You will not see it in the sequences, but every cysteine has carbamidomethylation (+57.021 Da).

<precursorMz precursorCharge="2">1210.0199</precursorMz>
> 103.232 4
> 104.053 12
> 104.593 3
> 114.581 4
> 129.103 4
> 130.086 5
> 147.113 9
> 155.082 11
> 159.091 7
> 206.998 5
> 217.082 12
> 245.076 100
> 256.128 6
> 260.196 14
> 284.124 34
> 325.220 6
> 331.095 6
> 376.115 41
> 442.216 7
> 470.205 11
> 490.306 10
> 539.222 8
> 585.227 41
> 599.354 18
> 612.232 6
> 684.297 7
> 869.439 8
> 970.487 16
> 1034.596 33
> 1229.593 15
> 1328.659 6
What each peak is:
b2: 245.076
internal PGEWD: 585.227
b3: 376.115
internal PGE: 284.124
y8: 970.487
y10: 1229.593
y2: 260.196
a2: 217.082
immonium M: 104.053
internal PGEW: 470.205
internal PG: 155.082
y4: 490.306
y1: 147.113
y7: 869.439
internal PGEWDV: 684.297
immonium W: 159.091
y11: 1328.659
y1-17: 130.086
y1-18: 129.103
Rank 1: DEMMPGEWDVCVTSYEMVIK, 90%
Modifications: only the fixed ones
Chemical formula: C104H159N23O35S4
Theoretical neutral mass: 2418.0252 Da
Precursor error: +0.0 ppm
Bond coverage: 9 of 19
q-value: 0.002
Residues whose order the peaks leave open: D1-E2, M4-D9, C11-V12, S14-E16, M17-V18

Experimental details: For digestion, trypsin was used. Instrument of acquisition: Orbitrap Fusion Lumos.